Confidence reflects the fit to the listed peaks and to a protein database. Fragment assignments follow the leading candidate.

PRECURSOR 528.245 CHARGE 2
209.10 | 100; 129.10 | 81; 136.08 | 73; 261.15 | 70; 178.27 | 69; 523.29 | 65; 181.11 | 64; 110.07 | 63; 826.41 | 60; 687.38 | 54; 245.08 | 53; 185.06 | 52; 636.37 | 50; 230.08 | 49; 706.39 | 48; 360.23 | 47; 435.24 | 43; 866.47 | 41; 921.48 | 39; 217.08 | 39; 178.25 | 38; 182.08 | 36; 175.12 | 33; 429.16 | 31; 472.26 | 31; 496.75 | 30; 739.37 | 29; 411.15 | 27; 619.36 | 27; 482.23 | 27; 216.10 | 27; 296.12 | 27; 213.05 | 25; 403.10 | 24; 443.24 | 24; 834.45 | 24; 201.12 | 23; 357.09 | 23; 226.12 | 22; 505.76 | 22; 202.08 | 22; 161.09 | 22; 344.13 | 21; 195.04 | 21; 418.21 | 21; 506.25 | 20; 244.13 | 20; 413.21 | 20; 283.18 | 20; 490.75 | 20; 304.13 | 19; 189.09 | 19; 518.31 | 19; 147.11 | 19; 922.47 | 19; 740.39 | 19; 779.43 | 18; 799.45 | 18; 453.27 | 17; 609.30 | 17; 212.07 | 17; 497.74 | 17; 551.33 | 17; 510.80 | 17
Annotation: y1 = 147.11, y2 = 261.15, y3 = 360.23, y4 = 523.29, y5 = 636.37, y6 = 739.37, y7 = 826.41, b2 = 230.08, y1-H2O = 129.10, y2-NH3 = 244.13, b2-H2O = 212.07, b2-NH3 = 213.05, b4-NH3 = 403.10, a2 = 202.08, int. SCI = 304.13, Imm-Y = 136.08
Sequences that fit:
- DNSCIYVNK - 99%
Share of listed intensity explained: 31%
Backbone bonds with an ion: 7 of 8
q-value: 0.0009
Protein: DNA-directed RNA polymerase II subunit RPB9 (POLR2I, P36954)
Location: 49-57
Taxon: Homo sapiens

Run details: The sample material stems from Homo sapiens. Digestion: none; peptides measured without protease treatment. Fragmentation by HCD.